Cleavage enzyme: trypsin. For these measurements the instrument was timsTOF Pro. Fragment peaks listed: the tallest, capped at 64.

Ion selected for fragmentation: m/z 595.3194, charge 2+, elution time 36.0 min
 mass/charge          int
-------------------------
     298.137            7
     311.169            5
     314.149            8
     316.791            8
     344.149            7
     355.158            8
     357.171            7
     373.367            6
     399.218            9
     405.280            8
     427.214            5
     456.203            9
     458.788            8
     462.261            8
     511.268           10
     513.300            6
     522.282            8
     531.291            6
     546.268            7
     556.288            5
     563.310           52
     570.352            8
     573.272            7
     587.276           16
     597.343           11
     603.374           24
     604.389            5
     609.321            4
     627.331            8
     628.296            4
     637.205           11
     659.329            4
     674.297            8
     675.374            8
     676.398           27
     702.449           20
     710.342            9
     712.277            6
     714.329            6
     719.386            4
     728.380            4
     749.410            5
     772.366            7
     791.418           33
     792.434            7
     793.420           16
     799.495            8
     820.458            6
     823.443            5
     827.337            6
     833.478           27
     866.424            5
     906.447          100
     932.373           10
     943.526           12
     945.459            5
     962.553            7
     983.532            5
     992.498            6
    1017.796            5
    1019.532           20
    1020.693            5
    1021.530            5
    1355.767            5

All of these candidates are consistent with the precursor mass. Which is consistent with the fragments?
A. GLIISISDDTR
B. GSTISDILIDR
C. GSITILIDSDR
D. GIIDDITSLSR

Choice D (GIIDDITSLSR).

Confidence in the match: near certain
Marked peaks:
y4: 462.261
y5: 563.310
y6: 676.398
y7: 791.418
y8: 906.447
y9: 1019.532
b4: 399.218
b6: 627.331
b7: 728.380
b6-H2O: 609.321